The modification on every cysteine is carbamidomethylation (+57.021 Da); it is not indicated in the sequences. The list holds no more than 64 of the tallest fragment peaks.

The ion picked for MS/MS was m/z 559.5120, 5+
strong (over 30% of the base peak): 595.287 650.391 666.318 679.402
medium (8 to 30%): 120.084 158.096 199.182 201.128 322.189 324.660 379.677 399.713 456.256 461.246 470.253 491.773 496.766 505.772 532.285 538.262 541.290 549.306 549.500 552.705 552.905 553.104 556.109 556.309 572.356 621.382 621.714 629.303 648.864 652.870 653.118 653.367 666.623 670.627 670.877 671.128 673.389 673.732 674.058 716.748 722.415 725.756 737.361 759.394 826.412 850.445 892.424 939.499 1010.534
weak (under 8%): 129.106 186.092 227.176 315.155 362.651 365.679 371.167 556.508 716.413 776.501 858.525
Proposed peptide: NAKSNNESSFYAVKLARHLFKIQK
How sure: 90%
Mods: none
Species: Homo sapiens
Stretches of unproven order: N1-N6, Y11-H18, L19-K24
Peaks accounted for: y6 = 776.501, y14(3+) = 572.356, y15(3+) = 621.382, y16(3+) = 650.391, y17(3+) = 679.402, y18(3+) = 722.415, b6 = 629.303, b6(2+) = 315.155, b7(2+) = 379.677, b7-NH3(2+) = 371.167, p-NH3(5+) = 556.109, p-NH3(5+) isotope = 556.309, p-NH3(5+) 2nd isotope = 556.508, y15(3+) isotope = 621.714

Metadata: Sample organism: Homo sapiens. Proteins were digested with trypsin. The peptide ions were fragmented by HCD.